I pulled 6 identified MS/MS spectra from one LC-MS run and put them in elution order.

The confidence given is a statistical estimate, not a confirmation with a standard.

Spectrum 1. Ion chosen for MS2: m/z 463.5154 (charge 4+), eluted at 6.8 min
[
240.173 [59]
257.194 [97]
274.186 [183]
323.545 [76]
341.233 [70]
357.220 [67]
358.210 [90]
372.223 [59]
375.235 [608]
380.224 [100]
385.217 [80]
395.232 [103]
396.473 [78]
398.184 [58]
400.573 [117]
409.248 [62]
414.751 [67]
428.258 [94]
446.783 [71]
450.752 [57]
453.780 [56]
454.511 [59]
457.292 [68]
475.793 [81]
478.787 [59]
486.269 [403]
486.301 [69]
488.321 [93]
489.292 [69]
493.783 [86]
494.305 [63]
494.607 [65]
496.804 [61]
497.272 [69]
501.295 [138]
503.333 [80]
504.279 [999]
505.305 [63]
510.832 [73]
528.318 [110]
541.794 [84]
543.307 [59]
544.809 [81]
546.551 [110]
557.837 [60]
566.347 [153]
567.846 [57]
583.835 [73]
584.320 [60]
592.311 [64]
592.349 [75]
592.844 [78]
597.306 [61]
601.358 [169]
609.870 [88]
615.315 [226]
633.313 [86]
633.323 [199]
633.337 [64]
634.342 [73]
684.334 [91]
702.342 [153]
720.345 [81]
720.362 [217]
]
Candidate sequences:
#1 KKTKEKFLQSEETVR | 0.90
Modified residues: none
Protein match: Seminal vesicle secretory protein 4 (Svs4, P18419)
Neutral mass: 1850.032 Da
Order not shown by the fragments: T3-Q9, V14-R15
Fragment ions:
[
240.173 [59] [b2-NH3]
257.194 [97] [b2]
274.186 [183] [y2]
323.545 [76] [?]
341.233 [70] [?]
357.220 [67] [y3-H2O]
358.210 [90] [y3-NH3]
372.223 [59] [?]
375.235 [608] [y3]
380.224 [100] [?]
385.217 [80] [?]
395.232 [103] [?]
396.473 [78] [?]
398.184 [58] [?]
400.573 [117] [?]
409.248 [62] [?]
414.751 [67] [?]
428.258 [94] [?]
446.783 [71] [?]
450.752 [57] [?]
453.780 [56] [?]
454.511 [59] [?]
457.292 [68] [?]
475.793 [81] [?]
478.787 [59] [?]
486.269 [403] [y4-H2O]
486.301 [69] [?]
488.321 [93] [?]
489.292 [69] [?]
493.783 [86] [?]
494.305 [63] [?]
494.607 [65] [?]
496.804 [61] [?]
497.272 [69] [?]
501.295 [138] [?]
503.333 [80] [?]
504.279 [999] [y4]
505.305 [63] [?]
510.832 [73] [?]
528.318 [110] [?]
541.794 [84] [?]
543.307 [59] [?]
544.809 [81] [?]
546.551 [110] [?]
557.837 [60] [b9-NH3 2+]
566.347 [153] [b9 2+]
567.846 [57] [?]
583.835 [73] [?]
584.320 [60] [?]
592.311 [64] [?]
592.349 [75] [?]
592.844 [78] [?]
597.306 [61] [?]
601.358 [169] [b10-NH3 2+]
609.870 [88] [b10 2+]
615.315 [226] [y5-H2O]
633.313 [86] [?]
633.323 [199] [y5]
633.337 [64] [?]
634.342 [73] [?]
684.334 [91] [?]
702.342 [153] [y6-H2O]
720.345 [81] [y6]
720.362 [217] [?]
]

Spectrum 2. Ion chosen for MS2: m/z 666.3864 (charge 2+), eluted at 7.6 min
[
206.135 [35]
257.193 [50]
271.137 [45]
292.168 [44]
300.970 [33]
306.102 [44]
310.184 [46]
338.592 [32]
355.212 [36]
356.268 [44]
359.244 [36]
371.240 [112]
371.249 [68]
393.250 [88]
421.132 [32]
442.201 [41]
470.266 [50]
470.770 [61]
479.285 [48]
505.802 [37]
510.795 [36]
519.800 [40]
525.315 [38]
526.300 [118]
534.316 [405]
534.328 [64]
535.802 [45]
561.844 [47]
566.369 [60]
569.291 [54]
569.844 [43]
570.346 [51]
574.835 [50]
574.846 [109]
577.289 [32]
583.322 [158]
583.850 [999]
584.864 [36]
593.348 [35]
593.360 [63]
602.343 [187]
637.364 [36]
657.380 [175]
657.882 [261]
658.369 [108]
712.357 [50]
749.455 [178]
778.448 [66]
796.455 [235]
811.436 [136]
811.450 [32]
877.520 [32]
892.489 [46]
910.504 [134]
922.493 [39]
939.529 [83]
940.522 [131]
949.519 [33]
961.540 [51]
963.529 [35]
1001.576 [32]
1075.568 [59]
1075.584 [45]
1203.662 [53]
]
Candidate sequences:
#1 KKNPDEVKKVF | 0.99
Modified residues: none
Protein match: Parvalbumin alpha (Pvalb, P32848)
Neutral mass: 1330.758 Da
Order not shown by the fragments: P4-D5
Fragment ions:
[
206.135 [35] [?]
257.193 [50] [b2]
271.137 [45] [?]
292.168 [44] [b5 2+]
300.970 [33] [?]
306.102 [44] [?]
310.184 [46] [?]
338.592 [32] [?]
355.212 [36] [?]
356.268 [44] [internal-VKK]
359.244 [36] [?]
371.240 [112] [b3]
371.249 [68] [?]
393.250 [88] [y3]
421.132 [32] [?]
442.201 [41] [?]
470.266 [50] [b8 2+]
470.770 [61] [?]
479.285 [48] [?]
505.802 [37] [?]
510.795 [36] [?]
519.800 [40] [?]
525.315 [38] [b9-H2O 2+]
526.300 [118] [?]
534.316 [405] [b9 2+]
534.328 [64] [?]
535.802 [45] [?]
561.844 [47] [?]
566.369 [60] [?]
569.291 [54] [internal-PDEVK]
569.844 [43] [?]
570.346 [51] [?]
574.835 [50] [?]
574.846 [109] [b10-H2O 2+]
577.289 [32] [?]
583.322 [158] [b5]
583.850 [999] [b10 2+]
584.864 [36] [?]
593.348 [35] [?]
593.360 [63] [?]
602.343 [187] [y10 2+]
637.364 [36] [?]
657.380 [175] [precursor-H2O 2+]
657.882 [261] [precursor-NH3 2+]
658.369 [108] [?]
712.357 [50] [b6]
749.455 [178] [y6]
778.448 [66] [?]
796.455 [235] [?]
811.436 [136] [b7]
811.450 [32] [?]
877.520 [32] [?]
892.489 [46] [?]
910.504 [134] [?]
922.493 [39] [b8-NH3]
939.529 [83] [b8]
940.522 [131] [?]
949.519 [33] [?]
961.540 [51] [y8]
963.529 [35] [?]
1001.576 [32] [?]
1075.568 [59] [?]
1075.584 [45] [y9]
1203.662 [53] [y10]
]

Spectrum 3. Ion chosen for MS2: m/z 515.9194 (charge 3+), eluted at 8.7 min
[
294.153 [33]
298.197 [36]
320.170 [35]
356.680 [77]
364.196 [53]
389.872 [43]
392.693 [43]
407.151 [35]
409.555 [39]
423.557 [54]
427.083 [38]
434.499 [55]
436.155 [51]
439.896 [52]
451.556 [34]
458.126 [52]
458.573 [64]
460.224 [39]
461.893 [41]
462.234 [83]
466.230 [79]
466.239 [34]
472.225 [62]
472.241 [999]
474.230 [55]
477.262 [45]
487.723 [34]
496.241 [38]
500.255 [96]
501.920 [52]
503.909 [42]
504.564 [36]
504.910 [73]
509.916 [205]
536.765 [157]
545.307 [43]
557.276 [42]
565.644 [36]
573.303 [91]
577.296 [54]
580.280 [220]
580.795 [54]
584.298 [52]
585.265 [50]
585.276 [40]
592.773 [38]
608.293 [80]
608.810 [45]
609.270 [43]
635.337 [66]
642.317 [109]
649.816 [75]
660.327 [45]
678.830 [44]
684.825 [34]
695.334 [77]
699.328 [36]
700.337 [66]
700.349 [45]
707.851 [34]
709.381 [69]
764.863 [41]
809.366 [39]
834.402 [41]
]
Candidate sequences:
#1 (ac)-STRSVSSSSYRRM | 0.90
Modified residues: acetylation on the N-terminus
Protein match: Vimentin (Vim, P20152)
Neutral mass: 1544.736 Da
Order not shown by the fragments: S1-R3, S9-M13
Fragment ions:
[
294.153 [33] [?]
298.197 [36] [?]
320.170 [35] [?]
356.680 [77] [y5 2+]
364.196 [53] [?]
389.872 [43] [?]
392.693 [43] [?]
407.151 [35] [?]
409.555 [39] [?]
423.557 [54] [?]
427.083 [38] [?]
434.499 [55] [?]
436.155 [51] [?]
439.896 [52] [?]
451.556 [34] [?]
458.126 [52] [?]
458.573 [64] [?]
460.224 [39] [?]
461.893 [41] [?]
462.234 [83] [?]
466.230 [79] [?]
466.239 [34] [?]
472.225 [62] [?]
472.241 [999] [?]
474.230 [55] [b4]
477.262 [45] [?]
487.723 [34] [?]
496.241 [38] [?]
500.255 [96] [?]
501.920 [52] [?]
503.909 [42] [?]
504.564 [36] [?]
504.910 [73] [?]
509.916 [205] [precursor-H2O 3+]
536.765 [157] [y9 2+]
545.307 [43] [a5]
557.276 [42] [?]
565.644 [36] [?]
573.303 [91] [b5]
577.296 [54] [?]
580.280 [220] [y10 2+]
580.795 [54] [?]
584.298 [52] [?]
585.265 [50] [?]
585.276 [40] [?]
592.773 [38] [?]
608.293 [80] [y4-NH3]
608.810 [45] [?]
609.270 [43] [?]
635.337 [66] [?]
642.317 [109] [b6-H2O]
649.816 [75] [y11-NH3 2+]
660.327 [45] [b6]
678.830 [44] [?]
684.825 [34] [?]
695.334 [77] [y5-NH3]
699.328 [36] [?]
700.337 [66] [y12-NH3 2+]
700.349 [45] [?]
707.851 [34] [?]
709.381 [69] [?]
764.863 [41] [?]
809.366 [39] [?]
834.402 [41] [b8]
]

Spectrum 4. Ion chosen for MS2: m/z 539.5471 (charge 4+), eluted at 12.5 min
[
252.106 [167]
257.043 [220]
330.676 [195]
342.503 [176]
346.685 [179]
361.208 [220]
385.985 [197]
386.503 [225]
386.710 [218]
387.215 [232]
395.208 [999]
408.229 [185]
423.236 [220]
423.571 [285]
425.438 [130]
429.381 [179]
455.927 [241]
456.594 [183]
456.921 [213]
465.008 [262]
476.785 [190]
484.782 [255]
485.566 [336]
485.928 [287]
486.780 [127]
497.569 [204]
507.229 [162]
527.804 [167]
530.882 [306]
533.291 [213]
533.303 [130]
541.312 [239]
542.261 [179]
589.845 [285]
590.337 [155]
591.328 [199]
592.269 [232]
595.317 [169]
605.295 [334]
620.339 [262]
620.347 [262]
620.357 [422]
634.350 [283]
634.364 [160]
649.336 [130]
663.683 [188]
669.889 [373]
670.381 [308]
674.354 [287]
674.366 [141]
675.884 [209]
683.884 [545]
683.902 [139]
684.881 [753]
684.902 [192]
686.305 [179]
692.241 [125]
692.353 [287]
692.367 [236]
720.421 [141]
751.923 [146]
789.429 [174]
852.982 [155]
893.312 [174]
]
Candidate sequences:
#1 STTRKKIHEWVPPSTPYK | 0.90
Modified residues: none
Protein match: NADH dehydrogenase [ubiquinone] 1 alpha subcomplex subunit 12 (Ndufa12, Q7TMF3)
Neutral mass: 2154.159 Da
Order not shown by the fragments: S1-H8, S14-K18
Fragment ions:
[
252.106 [167] [?]
257.043 [220] [?]
330.676 [195] [?]
342.503 [176] [?]
346.685 [179] [y6 2+]
361.208 [220] [b9 3+]
385.985 [197] [?]
386.503 [225] [?]
386.710 [218] [?]
387.215 [232] [?]
395.208 [999] [y7 2+]
408.229 [185] [?]
423.236 [220] [b10 3+]
423.571 [285] [b10 3+ M+1]
425.438 [130] [?]
429.381 [179] [?]
455.927 [241] [?]
456.594 [183] [?]
456.921 [213] [?]
465.008 [262] [?]
476.785 [190] [b8 2+]
484.782 [255] [?]
485.566 [336] [?]
485.928 [287] [?]
486.780 [127] [?]
497.569 [204] [?]
507.229 [162] [?]
527.804 [167] [?]
530.882 [306] [?]
533.291 [213] [?]
533.303 [130] [?]
541.312 [239] [b9 2+]
542.261 [179] [?]
589.845 [285] [?]
590.337 [155] [?]
591.328 [199] [?]
592.269 [232] [?]
595.317 [169] [y5]
605.295 [334] [?]
620.339 [262] [?]
620.347 [262] [?]
620.357 [422] [?]
634.350 [283] [b10 2+]
634.364 [160] [?]
649.336 [130] [?]
663.683 [188] [?]
669.889 [373] [?]
670.381 [308] [?]
674.354 [287] [y6-H2O]
674.366 [141] [?]
675.884 [209] [?]
683.884 [545] [b11 2+]
683.902 [139] [?]
684.881 [753] [?]
684.902 [192] [?]
686.305 [179] [?]
692.241 [125] [?]
692.353 [287] [?]
692.367 [236] [y6]
720.421 [141] [?]
751.923 [146] [?]
789.429 [174] [y7]
852.982 [155] [?]
893.312 [174] [?]
]

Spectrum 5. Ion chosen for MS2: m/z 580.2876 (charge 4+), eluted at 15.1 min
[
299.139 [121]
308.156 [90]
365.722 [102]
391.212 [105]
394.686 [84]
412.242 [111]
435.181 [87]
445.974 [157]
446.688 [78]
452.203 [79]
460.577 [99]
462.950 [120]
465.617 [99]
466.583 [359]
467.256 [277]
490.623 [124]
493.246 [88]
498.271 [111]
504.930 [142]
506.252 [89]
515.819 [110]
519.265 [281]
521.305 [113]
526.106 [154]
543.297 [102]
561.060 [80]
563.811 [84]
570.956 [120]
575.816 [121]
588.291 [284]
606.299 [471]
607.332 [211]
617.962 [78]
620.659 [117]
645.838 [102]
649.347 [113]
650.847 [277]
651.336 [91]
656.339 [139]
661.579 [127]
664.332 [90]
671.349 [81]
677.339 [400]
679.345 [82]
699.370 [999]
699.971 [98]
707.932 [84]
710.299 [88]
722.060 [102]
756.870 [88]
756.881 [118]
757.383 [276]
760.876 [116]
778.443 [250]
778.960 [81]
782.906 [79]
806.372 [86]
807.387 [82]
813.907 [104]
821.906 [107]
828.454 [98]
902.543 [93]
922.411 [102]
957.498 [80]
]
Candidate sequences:
#1 RFSQSAEDPSSSHMGIKIRAGG | 0.90
Modified residues: none
Protein match: Seminal vesicle secretory protein 5 (Svs5, P30933)
Neutral mass: 2317.121 Da
Order not shown by the fragments: R1-S3, S12-G22
Fragment ions:
[
299.139 [121] [?]
308.156 [90] [?]
365.722 [102] [?]
391.212 [105] [b3]
394.686 [84] [b7-H2O 2+]
412.242 [111] [?]
435.181 [87] [?]
445.974 [157] [?]
446.688 [78] [?]
452.203 [79] [b8-H2O 2+]
460.577 [99] [?]
462.950 [120] [?]
465.617 [99] [?]
466.583 [359] [y14 3+]
467.256 [277] [?]
490.623 [124] [?]
493.246 [88] [?]
498.271 [111] [?]
504.930 [142] [y15 3+]
506.252 [89] [?]
515.819 [110] [?]
519.265 [281] [b4]
521.305 [113] [?]
526.106 [154] [?]
543.297 [102] [?]
561.060 [80] [?]
563.811 [84] [y11 2+]
570.956 [120] [?]
575.816 [121] [?]
588.291 [284] [b5-H2O]
606.299 [471] [b5]
607.332 [211] [y12 2+]
617.962 [78] [?]
620.659 [117] [?]
645.838 [102] [?]
649.347 [113] [a6]
650.847 [277] [y13 2+]
651.336 [91] [?]
656.339 [139] [?]
661.579 [127] [?]
664.332 [90] [?]
671.349 [81] [?]
677.339 [400] [b6]
679.345 [82] [?]
699.370 [999] [y14 2+]
699.971 [98] [?]
707.932 [84] [?]
710.299 [88] [?]
722.060 [102] [?]
756.870 [88] [?]
756.881 [118] [y15 2+]
757.383 [276] [?]
760.876 [116] [?]
778.443 [250] [?]
778.960 [81] [?]
782.906 [79] [?]
806.372 [86] [b7]
807.387 [82] [?]
813.907 [104] [?]
821.906 [107] [?]
828.454 [98] [?]
902.543 [93] [?]
922.411 [102] [?]
957.498 [80] [?]
]

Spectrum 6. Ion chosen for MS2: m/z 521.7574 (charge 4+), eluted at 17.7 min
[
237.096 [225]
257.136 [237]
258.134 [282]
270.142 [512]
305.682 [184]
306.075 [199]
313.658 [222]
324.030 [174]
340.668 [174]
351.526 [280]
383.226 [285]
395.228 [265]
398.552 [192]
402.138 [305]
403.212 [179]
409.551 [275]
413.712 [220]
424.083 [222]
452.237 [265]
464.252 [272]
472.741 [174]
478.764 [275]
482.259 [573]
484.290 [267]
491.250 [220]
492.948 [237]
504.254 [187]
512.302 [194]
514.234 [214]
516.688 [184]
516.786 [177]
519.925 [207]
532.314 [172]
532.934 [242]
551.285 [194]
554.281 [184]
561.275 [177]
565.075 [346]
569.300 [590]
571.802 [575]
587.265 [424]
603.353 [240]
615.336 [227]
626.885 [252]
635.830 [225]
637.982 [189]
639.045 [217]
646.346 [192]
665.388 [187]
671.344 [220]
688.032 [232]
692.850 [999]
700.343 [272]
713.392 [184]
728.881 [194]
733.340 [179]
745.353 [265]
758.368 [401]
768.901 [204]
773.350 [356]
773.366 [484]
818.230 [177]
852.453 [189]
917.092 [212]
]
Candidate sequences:
#1 HFGLKMRGSQAGGGMSSFKT | 0.90
Modified residues: none
Protein match: Seminal vesicle secretory protein 5 (Svs5, P30933)
Neutral mass: 2083.000 Da
Order not shown by the fragments: H1-G8, S9-Q10, A11-G12, F18-T20
Fragment ions:
[
237.096 [225] [?]
257.136 [237] [a2]
258.134 [282] [?]
270.142 [512] [?]
305.682 [184] [?]
306.075 [199] [?]
313.658 [222] [?]
324.030 [174] [?]
340.668 [174] [?]
351.526 [280] [?]
383.226 [285] [?]
395.228 [265] [y3]
398.552 [192] [?]
402.138 [305] [?]
403.212 [179] [?]
409.551 [275] [?]
413.712 [220] [?]
424.083 [222] [?]
452.237 [265] [?]
464.252 [272] [b8 2+]
472.741 [174] [?]
478.764 [275] [?]
482.259 [573] [y4]
484.290 [267] [?]
491.250 [220] [?]
492.948 [237] [?]
504.254 [187] [?]
512.302 [194] [?]
514.234 [214] [?]
516.688 [184] [?]
516.786 [177] [?]
519.925 [207] [?]
532.314 [172] [?]
532.934 [242] [?]
551.285 [194] [y5-H2O]
554.281 [184] [?]
561.275 [177] [?]
565.075 [346] [?]
569.300 [590] [y5]
571.802 [575] [b10 2+]
587.265 [424] [?]
603.353 [240] [?]
615.336 [227] [?]
626.885 [252] [?]
635.830 [225] [b12 2+]
637.982 [189] [?]
639.045 [217] [?]
646.346 [192] [?]
665.388 [187] [?]
671.344 [220] [?]
688.032 [232] [?]
692.850 [999] [b14 2+]
700.343 [272] [y6]
713.392 [184] [?]
728.881 [194] [?]
733.340 [179] [?]
745.353 [265] [?]
758.368 [401] [b15 2+]
768.901 [204] [?]
773.350 [356] [?]
773.366 [484] [?]
818.230 [177] [?]
852.453 [189] [b7-H2O]
917.092 [212] [?]
]

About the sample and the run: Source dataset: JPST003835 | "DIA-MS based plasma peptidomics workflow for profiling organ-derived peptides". Sample species: Mus musculus. The sample: material: muscle; extract: endogenous peptide extract. Undigested sample; no protease applied. Acquired on timsTOF HT.